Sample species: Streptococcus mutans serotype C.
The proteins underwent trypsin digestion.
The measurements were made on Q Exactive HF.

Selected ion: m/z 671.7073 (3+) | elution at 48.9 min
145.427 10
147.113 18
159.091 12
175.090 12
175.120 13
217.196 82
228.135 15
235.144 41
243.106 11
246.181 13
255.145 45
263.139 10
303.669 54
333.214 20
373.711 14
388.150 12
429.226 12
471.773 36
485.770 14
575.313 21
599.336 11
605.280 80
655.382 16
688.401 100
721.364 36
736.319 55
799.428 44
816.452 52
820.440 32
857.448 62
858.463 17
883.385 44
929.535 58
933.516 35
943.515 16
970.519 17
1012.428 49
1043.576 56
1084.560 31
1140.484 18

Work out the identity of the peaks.
147.113 is y(1) +K; 246.181 is y(2) +V; 333.214 is y(3) +S; 575.313 is y(5) +NQ; 688.401 is y(6) +L; 816.452 is y(7) +Q; 929.535 is y(8) +L; 1043.576 is y(9) +N; 857.448 is b(7); 429.226 is b(7)++; 970.519 is b(8) +I; 485.770 is b(8)++; 1084.560 is b(9) +N; 599.336 is b(10)++ +L; 799.428 is y(7)-NH3; 228.135 is int IN

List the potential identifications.
1) SDKRLEQINLQLNQSVK (near certain)
Likely co-fragmented peptide: AMQEFMGNMQR, charge 2, m/z 671.79; its peaks: 175.120 is y(1); 605.280 is y(5); 736.319 is y(6); 883.385 is y(7); 1012.428 is y(8); 1140.484 is y(9)